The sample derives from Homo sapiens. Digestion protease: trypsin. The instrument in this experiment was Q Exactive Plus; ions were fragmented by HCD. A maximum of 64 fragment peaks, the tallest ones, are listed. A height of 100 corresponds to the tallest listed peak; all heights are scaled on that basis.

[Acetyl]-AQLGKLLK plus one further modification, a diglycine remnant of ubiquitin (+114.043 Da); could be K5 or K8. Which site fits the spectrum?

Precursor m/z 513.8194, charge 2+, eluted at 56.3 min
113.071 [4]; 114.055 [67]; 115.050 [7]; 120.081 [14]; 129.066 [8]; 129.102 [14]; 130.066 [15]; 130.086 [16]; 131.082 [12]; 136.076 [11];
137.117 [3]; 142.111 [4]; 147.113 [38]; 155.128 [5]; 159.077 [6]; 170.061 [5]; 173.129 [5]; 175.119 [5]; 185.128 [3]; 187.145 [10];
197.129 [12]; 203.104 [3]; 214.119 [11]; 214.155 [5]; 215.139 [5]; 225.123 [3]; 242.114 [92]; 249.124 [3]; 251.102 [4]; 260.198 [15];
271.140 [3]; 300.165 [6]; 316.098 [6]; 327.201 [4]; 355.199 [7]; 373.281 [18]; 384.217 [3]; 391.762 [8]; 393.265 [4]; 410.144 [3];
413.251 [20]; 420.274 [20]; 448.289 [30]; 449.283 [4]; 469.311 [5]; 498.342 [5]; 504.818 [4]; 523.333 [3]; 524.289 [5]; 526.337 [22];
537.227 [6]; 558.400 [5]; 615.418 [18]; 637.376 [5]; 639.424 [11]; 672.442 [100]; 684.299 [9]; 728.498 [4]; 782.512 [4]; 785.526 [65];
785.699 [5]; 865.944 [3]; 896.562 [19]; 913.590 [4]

Localization to K5 is in line with y1 at 147.113, y2 at 260.198 and y3 at 373.281; localization to K8 is not. The modification resides on K5; written in full, [Acetyl]-AQLGK[GG]LLK.

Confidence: confident
Ions assigned: 147.113 -> y1, 260.198 -> y2, 373.281 -> y3, 615.418 -> y4, 672.442 -> y5, 785.526 -> y6, 393.265 -> y6^2, 913.590 -> y7, 114.055 -> b1, 242.114 -> b2, 355.199 -> b3, 129.102 -> y1-H2O, 130.086 -> y1-NH3, 896.562 -> y7-NH3, 214.119 -> a2, 327.201 -> a3, 504.818 -> prec-H2O^2, 300.165 -> internal-GK[GG], 413.251 -> internal-LGK[GG], 469.311 -> internal-K[GG]LL, 526.337 -> internal-LGK[GG]L